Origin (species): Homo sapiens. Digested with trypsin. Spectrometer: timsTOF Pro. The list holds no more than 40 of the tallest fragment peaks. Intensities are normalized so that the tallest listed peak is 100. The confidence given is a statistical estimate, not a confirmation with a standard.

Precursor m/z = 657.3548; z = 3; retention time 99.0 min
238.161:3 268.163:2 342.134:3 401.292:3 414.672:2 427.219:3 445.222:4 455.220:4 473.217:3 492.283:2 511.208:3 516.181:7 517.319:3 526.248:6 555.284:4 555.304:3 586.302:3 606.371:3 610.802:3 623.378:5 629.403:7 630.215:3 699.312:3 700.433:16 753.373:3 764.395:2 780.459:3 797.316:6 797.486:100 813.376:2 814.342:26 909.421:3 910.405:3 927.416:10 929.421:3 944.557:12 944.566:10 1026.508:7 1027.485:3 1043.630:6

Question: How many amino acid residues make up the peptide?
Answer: It has 17 residues.

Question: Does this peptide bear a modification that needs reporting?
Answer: Yes - propionamide on C4.

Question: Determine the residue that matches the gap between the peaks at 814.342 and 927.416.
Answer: For a gap of 113.074, the match is leucine or isoleucine (L/I), with residue mass 113.084.

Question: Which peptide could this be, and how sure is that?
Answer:
* AINC(pam)PEDIVFPALDILR [0.99]

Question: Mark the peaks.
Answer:
- 401.292: y3
- 445.222: a4
- 473.217: b4
- 623.378: internal PALDIL
- 629.403: y5
- 699.312: b6
- 700.433: y6
- 780.459: y7-NH3
- 797.316: b7-NH3
- 797.486: y7
- 814.342: b7
- 909.421: b8-H2O
- 910.405: b8-NH3
- 927.416: b8
- 944.557: y8
- 1026.508: b9
- 1043.630: y9

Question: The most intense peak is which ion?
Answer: The peak at m/z 797.486 is assigned to y7, which represents the last 7 residues (PALDILR), charge 1+.

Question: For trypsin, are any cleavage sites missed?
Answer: There are none.

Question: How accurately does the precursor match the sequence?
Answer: Calculation gives m/z 657.3520, hence an error of +4.2 ppm.

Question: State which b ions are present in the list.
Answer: b4, b6, b7, b8 and b9.